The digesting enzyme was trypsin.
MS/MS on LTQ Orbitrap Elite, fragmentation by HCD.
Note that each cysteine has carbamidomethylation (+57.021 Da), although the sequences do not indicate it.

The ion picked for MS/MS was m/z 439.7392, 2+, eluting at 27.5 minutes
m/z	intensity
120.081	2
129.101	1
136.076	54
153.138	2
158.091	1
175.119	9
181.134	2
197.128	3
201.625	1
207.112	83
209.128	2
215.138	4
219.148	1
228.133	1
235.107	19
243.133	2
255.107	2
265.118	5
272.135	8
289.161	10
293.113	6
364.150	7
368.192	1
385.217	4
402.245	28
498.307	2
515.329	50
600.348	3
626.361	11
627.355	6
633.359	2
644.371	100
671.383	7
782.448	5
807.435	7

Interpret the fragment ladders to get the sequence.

Converting the precursor at m/z 439.7392 (2+) to neutral mass gives 877.464 Da.

y ladder, read from the C-terminal end, beginning with water plus a proton (19.018):
y1 175.119: +156.101 = R
y2 289.161: +114.042 = N
y3 402.245: +113.084 = L/I
y4 515.329: +113.084 = L/I
y5 644.371: +129.042 = E
y6 807.435: +163.064 = Y
The gap from the last y ion to the whole peptide (MH+) is 71.04, which corresponds to A

In the b series, reading runs from the N-terminus and begins at a proton (1.007):
b2 235.107: +234.100 = maybe A + Y, or F + S, or H + P; order not shown
b3 364.150: +129.043 = E

Result: AYEIINR, 877.466 Da (calculated). Note that the steps do not separate L from I.

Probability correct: 0.99
Explained peaks:
ion	m/z
y1 +R	175.119
y2 +N	289.161
y3 +I	402.245
y4 +I	515.329
y5 +E	644.371
y6 +Y	807.435
b2 +AY	235.107
b3 +E	364.150
y1-NH3	158.091
y2-NH3	272.135
y3-NH3	385.217
y4-NH3	498.307
y5-H2O	626.361
a2	207.112
internal EI-CO	215.138
internal IN	228.133
internal EI	243.133
internal YE-CO	265.118
internal YE	293.113
imm Y	136.076